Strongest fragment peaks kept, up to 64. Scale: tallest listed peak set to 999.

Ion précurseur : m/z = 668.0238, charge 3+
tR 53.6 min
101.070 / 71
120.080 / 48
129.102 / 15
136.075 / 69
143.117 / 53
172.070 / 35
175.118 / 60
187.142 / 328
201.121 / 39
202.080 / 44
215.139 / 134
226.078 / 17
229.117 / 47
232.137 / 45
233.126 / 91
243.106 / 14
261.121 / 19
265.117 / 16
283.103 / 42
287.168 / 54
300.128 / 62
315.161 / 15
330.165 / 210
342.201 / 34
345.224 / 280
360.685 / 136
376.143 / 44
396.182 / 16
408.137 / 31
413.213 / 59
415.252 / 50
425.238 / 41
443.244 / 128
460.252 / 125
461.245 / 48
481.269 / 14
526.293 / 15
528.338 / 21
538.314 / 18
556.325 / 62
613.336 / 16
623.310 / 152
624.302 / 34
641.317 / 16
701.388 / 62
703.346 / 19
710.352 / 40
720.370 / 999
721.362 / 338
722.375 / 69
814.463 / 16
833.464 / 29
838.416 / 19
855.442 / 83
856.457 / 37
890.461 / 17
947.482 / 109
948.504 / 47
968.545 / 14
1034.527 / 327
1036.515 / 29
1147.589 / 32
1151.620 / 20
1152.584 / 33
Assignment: TLDLIGNQISGGIPYDIGR
Probability correct: 99%
Chemical formula: C88H144N24O29
Mass error: -1.8 ppm
Explained intensity: 78%
Fragment assignments:
y_1	175.12
y_2	232.14
y_3	345.22
y_4	460.25
y_5	623.31
y_6	720.37
y_6^2	360.69
y_7	833.46
y_8	890.46
y_9	947.48
y_10	1034.53
y_11	1147.59
b_2	215.14
b_3	330.17
b_4	443.24
b_5	556.33
b_8	855.44
b_9	968.55
y_6-NH3	703.35
b_4-H2O	425.24
b_5-H2O	538.31
b_8-NH3	838.42
b_12-H2O	1151.62
b_12-NH3	1152.58
a_2	187.14
a_4	415.25
a_5	528.34
internal GN	172.07
internal IS	201.12
internal SGG	202.08
internal LD	229.12
internal PY-CO	233.13
internal NQ	243.11
internal PY	261.12
internal GNQ	300.13
internal LDL	342.20
internal IGNQ	413.21
immonium Q	101.07
immonium Y	136.08

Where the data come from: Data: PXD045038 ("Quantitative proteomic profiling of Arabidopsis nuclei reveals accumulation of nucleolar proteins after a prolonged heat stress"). Source organism: Arabidopsis thaliana. The sample: strain: Col-0; material: seedling nuclei; time: 15-day-old seedlings; medium: MS medium with 1% sucrose; extract: nuclear protein extract. Proteolysis was carried out with trypsin. Instrument for these spectra: Q Exactive Plus.